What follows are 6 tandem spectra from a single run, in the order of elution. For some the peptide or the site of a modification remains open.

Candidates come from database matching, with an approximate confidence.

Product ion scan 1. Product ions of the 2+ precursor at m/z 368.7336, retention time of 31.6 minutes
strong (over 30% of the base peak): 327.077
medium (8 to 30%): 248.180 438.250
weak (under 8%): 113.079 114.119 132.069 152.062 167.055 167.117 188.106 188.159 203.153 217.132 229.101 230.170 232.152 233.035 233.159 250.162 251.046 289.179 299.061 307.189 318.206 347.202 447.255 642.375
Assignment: none found

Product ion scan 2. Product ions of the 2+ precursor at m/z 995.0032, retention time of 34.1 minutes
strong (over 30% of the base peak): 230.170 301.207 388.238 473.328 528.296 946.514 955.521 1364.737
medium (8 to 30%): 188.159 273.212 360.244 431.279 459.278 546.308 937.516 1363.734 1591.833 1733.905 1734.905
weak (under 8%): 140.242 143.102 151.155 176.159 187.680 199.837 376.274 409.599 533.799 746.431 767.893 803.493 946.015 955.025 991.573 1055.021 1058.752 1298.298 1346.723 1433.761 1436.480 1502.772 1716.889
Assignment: (+229.16)-ASAS(+79.97)PSTSSTSSRPK(+229.16)
P(correct): 0.90
Lower-ranked matches: (+229.16)-ASASPS(+79.97)TSSTSSRPK(+229.16), 0.05
The peaks do not settle the modification site.
Peaks accounted for (first sequence):
230.17  intact tag
273.21  a1
301.21  b1
360.24  a2
376.27  y1
388.24  b2
431.28  a3
459.28  b3
473.33  y2
528.30  b4-98
803.49  y5
946.02  p-98(2+)
991.57  y7
1363.73  y11
1364.74  y11 isotope

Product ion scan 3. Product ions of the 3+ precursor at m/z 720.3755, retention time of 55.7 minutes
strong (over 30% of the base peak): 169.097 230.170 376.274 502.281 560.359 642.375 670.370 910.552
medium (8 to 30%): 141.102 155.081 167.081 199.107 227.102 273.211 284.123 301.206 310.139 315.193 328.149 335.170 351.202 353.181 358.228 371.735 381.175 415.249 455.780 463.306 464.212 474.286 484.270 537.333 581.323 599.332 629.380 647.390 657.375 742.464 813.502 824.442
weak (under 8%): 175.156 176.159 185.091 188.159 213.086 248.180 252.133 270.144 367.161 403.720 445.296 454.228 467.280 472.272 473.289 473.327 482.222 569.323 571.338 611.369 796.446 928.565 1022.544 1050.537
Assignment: (+229.16)-AGGSPAPGPETPAIS(+79.97)PSK(+229.16)
P(correct): 0.99
Peaks accounted for:
141.10  int PA-28
155.08  int PG
167.08  int SP-18
169.10  int PA
185.09  int SP
199.11  int TP
227.10  int PE
230.17  intact tag
252.13  int PGP
270.14  int TPA
273.21  a1
284.12  int GPE
301.21  b1
310.14  int PET-18
315.19  y4-98(2+)
328.15  int PET
353.18  int SPAP
358.23  b2
371.74  y5-98(2+)
376.27  y1
381.18  int PGPE
415.25  b3
445.30  y2-18
455.78  y7-98(2+)
463.31  y2
474.29  a4
482.22  int PGPET
484.27  b4-18
502.28  b4
560.36  y3
571.34  a5
581.32  b5-18
599.33  b5
629.38  y4-98
642.38  a6
670.37  b6
742.46  y5-98
796.45  a8
813.50  y6-98
824.44  b8
910.55  y7-98
1022.54  a10
1050.54  b10

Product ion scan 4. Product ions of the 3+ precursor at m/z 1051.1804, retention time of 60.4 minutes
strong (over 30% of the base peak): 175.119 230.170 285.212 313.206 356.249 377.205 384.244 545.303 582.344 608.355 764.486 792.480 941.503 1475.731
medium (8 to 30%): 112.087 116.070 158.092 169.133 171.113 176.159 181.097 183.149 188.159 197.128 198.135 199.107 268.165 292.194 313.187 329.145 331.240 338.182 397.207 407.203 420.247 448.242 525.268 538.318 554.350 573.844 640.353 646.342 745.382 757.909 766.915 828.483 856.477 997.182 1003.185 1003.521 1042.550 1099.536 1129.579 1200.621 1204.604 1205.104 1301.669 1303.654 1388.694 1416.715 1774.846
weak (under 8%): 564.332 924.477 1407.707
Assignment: (+229.16)-M(+15.99)APTPIPTRS(+79.97)PSDSSTASTPVAEQIER
P(correct): 0.90
Lower-ranked matches: (+229.16)-M(+15.99)APTPIPT(+79.97)RSPSDSSTASTPVAEQIER, 0.10
The peaks do not settle the modification site.
Peaks accounted for (first sequence):
112.09  imm R-17
158.09  y1-17
175.12  y1
230.17  intact tag
268.17  int PVA
329.15  int AEQ
377.21  b1
384.24  b2-64
397.21  int PVAE
420.25  a2
448.24  b2
525.27  int PVAEQ
582.34  b4-64
640.35  b10-98(2+)
646.34  b4
745.38  y6
792.48  b6-64
828.48  a6
856.48  b6
924.48  y8-17
941.50  y8
1042.55  y9
1099.54  y21-98(2+)
1129.58  y10
1200.62  y11
1204.60  y23-98(2+)
1205.10  y23-98(2+) isotope
1301.67  y12
1303.65  y25-98(2+)
1388.69  y13
1475.73  y14
1774.85  y17

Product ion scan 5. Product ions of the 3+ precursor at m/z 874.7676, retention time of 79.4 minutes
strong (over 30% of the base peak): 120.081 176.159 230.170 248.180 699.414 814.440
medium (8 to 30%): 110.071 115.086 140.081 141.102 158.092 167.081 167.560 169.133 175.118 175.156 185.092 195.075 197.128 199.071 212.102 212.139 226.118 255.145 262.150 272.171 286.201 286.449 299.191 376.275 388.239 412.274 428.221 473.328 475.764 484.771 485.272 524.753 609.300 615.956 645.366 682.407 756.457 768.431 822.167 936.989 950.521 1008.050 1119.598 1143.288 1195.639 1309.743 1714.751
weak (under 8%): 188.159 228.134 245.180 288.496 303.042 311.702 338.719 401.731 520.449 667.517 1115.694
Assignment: no peptide assigned

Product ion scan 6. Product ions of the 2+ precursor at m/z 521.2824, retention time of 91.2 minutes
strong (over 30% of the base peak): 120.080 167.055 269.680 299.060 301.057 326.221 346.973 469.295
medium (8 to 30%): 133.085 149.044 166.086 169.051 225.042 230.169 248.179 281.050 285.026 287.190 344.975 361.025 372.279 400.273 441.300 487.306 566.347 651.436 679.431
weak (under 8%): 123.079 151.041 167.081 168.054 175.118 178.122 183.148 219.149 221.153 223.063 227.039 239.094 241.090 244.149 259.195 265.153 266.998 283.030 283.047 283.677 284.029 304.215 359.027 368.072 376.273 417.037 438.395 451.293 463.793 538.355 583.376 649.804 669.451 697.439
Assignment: unknown

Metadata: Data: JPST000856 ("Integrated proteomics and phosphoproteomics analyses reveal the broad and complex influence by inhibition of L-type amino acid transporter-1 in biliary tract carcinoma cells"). The material is from Homo sapiens. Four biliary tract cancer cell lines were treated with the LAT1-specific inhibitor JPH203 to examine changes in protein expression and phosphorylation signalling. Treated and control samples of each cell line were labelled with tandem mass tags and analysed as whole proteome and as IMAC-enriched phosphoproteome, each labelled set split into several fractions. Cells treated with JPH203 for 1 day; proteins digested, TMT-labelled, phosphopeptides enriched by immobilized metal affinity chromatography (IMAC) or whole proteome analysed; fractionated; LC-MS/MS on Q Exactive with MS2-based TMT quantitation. Conditions of this sample: strain: KKU-100; material: biliary tract cancer cells; extract: IMAC phosphopeptide enrichment. Peptides were produced with trypsin as the protease. Acquisition instrument: Q Exactive.